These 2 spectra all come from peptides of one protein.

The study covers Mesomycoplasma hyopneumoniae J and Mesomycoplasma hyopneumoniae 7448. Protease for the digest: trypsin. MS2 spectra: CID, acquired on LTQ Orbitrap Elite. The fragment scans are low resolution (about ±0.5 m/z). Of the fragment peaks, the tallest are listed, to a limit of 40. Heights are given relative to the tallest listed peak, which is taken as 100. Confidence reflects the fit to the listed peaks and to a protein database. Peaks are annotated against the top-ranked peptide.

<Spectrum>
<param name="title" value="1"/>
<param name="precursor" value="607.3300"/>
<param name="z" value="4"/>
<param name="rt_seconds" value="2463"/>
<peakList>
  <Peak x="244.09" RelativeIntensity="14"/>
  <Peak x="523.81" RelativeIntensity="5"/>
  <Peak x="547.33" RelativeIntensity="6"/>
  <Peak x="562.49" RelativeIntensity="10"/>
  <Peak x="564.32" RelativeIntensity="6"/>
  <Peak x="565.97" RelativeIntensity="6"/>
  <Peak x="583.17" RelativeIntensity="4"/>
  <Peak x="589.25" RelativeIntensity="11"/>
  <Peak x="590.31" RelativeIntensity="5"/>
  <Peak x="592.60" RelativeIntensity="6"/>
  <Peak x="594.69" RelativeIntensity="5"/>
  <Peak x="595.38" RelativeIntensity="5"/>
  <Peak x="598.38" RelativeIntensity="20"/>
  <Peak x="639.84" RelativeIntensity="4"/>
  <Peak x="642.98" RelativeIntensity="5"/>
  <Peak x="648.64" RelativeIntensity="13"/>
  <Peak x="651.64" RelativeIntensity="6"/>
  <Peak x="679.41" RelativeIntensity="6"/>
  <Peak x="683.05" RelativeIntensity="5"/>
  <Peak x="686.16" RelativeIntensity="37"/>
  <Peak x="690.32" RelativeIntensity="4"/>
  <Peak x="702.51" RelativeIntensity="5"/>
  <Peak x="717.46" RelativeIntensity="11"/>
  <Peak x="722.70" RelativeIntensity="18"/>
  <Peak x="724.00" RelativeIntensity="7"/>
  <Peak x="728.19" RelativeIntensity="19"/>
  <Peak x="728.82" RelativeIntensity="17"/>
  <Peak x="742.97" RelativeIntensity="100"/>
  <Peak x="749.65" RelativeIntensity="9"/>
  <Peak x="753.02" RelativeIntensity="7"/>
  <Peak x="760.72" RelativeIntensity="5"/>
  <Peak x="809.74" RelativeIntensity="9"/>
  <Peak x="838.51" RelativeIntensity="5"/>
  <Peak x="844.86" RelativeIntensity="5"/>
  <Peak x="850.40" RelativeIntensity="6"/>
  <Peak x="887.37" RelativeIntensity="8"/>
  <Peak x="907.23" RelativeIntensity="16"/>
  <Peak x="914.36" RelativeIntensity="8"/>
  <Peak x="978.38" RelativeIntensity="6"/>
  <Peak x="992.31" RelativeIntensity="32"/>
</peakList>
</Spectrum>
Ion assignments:
ion	m/z
y_2+	244.09
y_8+	914.36
y_10++	565.97
y_18+++	686.16
y_20+++	742.97
b_6+	598.38
b_11++	592.60
b_12-H2O++	639.84
y_17+++ or b_12++	648.64
Call: AEGLINQLEKSITDQGEKIDPK
ID confidence: confident

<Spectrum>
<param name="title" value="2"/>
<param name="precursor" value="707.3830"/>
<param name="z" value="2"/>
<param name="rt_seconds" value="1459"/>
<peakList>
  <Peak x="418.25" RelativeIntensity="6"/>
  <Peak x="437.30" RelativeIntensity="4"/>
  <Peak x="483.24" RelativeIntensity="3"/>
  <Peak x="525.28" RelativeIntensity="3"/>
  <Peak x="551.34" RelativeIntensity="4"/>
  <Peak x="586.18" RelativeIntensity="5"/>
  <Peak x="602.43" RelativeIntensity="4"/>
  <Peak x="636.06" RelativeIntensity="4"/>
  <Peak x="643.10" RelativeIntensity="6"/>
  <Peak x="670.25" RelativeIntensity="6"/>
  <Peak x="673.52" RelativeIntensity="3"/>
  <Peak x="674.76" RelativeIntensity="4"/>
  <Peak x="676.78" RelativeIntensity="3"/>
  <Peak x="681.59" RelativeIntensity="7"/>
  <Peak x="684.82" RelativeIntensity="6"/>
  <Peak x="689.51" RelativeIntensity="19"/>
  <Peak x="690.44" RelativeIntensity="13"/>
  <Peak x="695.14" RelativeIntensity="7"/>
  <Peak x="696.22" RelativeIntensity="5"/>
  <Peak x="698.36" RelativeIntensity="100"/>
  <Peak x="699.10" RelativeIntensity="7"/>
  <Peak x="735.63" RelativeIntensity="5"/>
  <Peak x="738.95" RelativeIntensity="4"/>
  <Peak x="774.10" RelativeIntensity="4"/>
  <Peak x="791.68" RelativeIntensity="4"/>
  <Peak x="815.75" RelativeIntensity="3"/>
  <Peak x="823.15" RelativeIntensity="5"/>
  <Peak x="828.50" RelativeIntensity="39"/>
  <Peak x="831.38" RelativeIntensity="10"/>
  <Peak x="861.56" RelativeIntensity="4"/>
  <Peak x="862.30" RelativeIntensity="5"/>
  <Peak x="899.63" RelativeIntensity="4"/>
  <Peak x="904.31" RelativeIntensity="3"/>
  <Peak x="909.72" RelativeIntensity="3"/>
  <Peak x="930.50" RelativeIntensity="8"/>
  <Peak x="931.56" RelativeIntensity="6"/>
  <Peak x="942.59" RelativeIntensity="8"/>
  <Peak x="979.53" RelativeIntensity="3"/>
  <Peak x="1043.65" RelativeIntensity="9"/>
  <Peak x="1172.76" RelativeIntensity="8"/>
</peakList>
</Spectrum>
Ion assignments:
ion	m/z
y_4+	418.25
y_6+	602.43
y_8+	828.50
y_9+	942.59
y_10+	1043.65
y_11+	1172.76
b_5+	586.18
b_9-NH3+	979.53
parent-H2O++	698.36
Call: QLETNPEAIASIK
ID confidence: confident

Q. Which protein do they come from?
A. Chaperone protein DnaK (dnaK, Q4AAR4, Mesomycoplasma hyopneumoniae).

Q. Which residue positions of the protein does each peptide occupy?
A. QLETNPEAIASIK (58-70), AEGLINQLEKSITDQGEKIDPK (511-532).

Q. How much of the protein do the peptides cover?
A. Together they cover 35 out of 600 residues (6%).